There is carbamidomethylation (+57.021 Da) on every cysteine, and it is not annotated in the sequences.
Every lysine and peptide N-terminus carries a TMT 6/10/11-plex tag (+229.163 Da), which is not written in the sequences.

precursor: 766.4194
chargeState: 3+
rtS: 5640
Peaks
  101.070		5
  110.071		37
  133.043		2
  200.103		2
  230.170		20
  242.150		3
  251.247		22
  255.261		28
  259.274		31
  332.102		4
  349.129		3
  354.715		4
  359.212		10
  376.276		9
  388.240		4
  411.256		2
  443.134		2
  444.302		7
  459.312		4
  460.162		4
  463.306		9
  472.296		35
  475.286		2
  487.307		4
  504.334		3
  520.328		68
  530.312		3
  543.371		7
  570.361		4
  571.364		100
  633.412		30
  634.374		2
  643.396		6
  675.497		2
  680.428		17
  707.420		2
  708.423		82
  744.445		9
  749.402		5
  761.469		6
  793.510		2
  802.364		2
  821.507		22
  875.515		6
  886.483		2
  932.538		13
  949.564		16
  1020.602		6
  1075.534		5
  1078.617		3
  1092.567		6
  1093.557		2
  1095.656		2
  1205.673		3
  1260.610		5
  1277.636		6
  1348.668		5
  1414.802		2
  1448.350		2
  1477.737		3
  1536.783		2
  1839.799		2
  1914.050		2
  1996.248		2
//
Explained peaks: 376.276: y1; 463.306: y2; 520.328: y3; 633.412: y4; 761.469: y5; 875.515: y6; 932.538: y7; 1092.567: y8; 1277.636: y10; 359.212: b1; 472.296: b2; 571.364: b3; 708.423: b4; 354.715: b4²⁺; 821.507: b5; 411.256: b5²⁺; 949.564: b6; 475.286: b6²⁺; 1020.602: b7; 1205.673: b9; 1536.783: b12; 744.445: y5-NH3; 1075.534: y8-NH3; 1260.610: y10-NH3; 530.312: b8-H2O²⁺; 444.302: a2; 543.371: a3; 680.428: a4; 793.510: a5; 200.103: int QA; 242.150: int IQ; 332.102: int CGN; 460.162: int QCGN; 101.070: immonium Q; 110.071: immonium H; 133.043: immonium C(cam); 230.170: cleaved tag
Proposed sequence: EIVHIQAGQCGNQIGSK
Certainty: 0.99
Modified residues: only the fixed ones
Elemental formula: C92[13C]8H167N27[15N]2O30S
Calculated monoisotopic mass: 2296.2363 Da
Precursor mass error: +0.0 ppm
Bond coverage: 15 of 16

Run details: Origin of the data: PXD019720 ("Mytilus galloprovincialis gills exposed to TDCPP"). Sample source (organism): Mytilus galloprovincialis. Sample details: run type: fraction series; material: gills; mixed conditions: control, solvent control (acetone) and TDCPP 10 µg/L at 7 and 28 days; extract: high pH reversed-phase peptide fraction; fraction: fraction 5. Proteolytic enzyme: trypsin. Spectra from LTQ Orbitrap Elite.